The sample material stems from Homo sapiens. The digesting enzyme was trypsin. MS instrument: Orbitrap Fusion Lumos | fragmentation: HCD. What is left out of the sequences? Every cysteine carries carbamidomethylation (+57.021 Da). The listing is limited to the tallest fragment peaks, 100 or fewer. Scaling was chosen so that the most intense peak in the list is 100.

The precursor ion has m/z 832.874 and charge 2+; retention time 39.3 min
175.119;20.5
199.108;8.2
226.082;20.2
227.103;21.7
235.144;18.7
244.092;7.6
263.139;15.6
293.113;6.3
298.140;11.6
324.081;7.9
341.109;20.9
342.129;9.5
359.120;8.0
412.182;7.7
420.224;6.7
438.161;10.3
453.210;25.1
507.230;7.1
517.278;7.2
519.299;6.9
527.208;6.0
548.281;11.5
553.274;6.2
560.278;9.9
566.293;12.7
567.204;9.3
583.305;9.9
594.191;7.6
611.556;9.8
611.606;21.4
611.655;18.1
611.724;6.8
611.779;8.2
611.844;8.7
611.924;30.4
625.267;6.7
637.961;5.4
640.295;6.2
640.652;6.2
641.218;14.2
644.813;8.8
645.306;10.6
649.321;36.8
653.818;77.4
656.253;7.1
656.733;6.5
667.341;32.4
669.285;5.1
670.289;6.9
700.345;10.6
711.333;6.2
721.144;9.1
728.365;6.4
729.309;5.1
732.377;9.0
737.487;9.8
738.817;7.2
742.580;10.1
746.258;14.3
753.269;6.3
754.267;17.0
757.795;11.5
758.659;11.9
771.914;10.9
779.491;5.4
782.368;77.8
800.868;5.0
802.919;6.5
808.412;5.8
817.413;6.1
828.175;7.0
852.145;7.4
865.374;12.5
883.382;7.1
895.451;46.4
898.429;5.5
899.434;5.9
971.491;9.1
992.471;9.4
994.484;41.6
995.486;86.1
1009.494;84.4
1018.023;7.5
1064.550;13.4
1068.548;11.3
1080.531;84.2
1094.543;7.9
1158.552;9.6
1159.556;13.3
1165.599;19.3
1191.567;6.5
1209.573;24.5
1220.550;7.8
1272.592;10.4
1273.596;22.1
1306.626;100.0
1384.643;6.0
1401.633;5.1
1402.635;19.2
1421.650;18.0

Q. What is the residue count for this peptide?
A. Residue count: 14.

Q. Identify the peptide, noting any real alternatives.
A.
1) ENDPEANIDTIYDR, 99%

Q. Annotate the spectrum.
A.
175.12 → y1+
199.11 → int. PE-CO
226.08 → b2-H2O+
227.10 → int. PE
244.09 → b2+
298.14 → int. PEA
341.11 → b3-H2O+
342.13 → int. DPE
359.12 → b3+
412.18 → int. PEAN
438.16 → b4-H2O+
453.21 → y3+
548.28 → y4-H2O+
566.29 → y4+
567.20 → b5-H2O+
640.30 → int. PEANID
644.81 → y11-H2O++
645.31 → y11-NH3++
653.82 → y11++
656.25 → b6+
667.34 → y5+
711.33 → y12++
753.27 → b7-NH3+
782.37 → y6+
865.37 → b8-H2O+
883.38 → b8+
895.45 → y7+
992.47 → y8-NH3+
1009.49 → y8+
1080.53 → y9+
1191.57 → y10-H2O+
1209.57 → y10+
1306.63 → y11+
1421.65 → y12+

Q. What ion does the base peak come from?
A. The annotation at m/z 1306.626 is y11+, which stands for the last 11 residues (PEANIDTIYDR), charge 1+.

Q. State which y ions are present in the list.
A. y1, y3, y4, y5, y6, y7, y8, y9, y10, y11 and y12.

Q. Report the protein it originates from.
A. Zinc finger protein 638 (ZNF638, Q14966), residues 996 to 1009.